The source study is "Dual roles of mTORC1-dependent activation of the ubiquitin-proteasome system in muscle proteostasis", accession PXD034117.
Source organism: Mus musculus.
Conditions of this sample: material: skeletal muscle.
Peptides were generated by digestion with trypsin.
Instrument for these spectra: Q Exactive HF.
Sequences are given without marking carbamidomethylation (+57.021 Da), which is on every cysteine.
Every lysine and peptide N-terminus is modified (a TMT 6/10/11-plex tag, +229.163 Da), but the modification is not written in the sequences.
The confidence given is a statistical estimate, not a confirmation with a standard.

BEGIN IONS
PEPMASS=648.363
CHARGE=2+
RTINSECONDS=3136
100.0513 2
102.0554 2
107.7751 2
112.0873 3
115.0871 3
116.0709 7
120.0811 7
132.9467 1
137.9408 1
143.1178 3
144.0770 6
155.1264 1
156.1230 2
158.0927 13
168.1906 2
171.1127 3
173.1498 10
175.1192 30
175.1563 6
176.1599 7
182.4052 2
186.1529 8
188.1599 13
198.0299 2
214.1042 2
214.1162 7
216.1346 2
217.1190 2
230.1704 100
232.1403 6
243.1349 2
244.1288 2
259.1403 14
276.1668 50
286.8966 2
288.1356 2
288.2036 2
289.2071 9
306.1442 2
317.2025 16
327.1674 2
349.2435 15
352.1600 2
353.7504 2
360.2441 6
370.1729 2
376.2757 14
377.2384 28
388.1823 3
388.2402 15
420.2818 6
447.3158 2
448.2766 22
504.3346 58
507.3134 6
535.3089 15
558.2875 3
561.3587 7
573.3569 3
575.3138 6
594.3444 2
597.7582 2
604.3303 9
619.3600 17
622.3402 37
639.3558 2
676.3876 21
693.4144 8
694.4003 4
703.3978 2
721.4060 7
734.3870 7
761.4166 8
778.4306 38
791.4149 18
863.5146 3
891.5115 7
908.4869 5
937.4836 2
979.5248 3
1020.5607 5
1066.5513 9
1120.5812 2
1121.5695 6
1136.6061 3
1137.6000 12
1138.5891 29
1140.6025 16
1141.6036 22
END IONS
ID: SAFSVGLETR
ID confidence: 99%
Modified residues: only the fixed ones; Monoisotopic mass: 1294.7084 Da; Matched intensity: 50%; Cleavages seen: 9 of 9; Order not shown by the fragments: none
Fragment ions: 230.1704 intact tag, 276.1668 y2, 778.4306 b6, 622.3402 b4, 175.1192 y1, 317.2025 b1, 535.3089 b3, 388.2402 b2, 259.1403 y2-17, 158.0927 y1-17, 289.2071 a1, 604.3303 b4-18, 693.4144 a5, 761.4166 y7, 120.0811 Imm-F, 721.4060 b5, 891.5115 b7, 360.2441 a2, 575.3138 y5, 507.3134 a3, 1020.5607 b8, 908.4869 y8, 863.5146 a7, 112.0873 Imm-R-17, 979.5248 y9, 558.2875 y5-17, 388.1823 y3-17, 594.3444 a4, 703.3978 b5-18, 639.3558 precursor-18^2+, 102.0554 Imm-E, 288.1356 internal AFS-18, 306.1442 internal AFS, 244.1288 internal SVG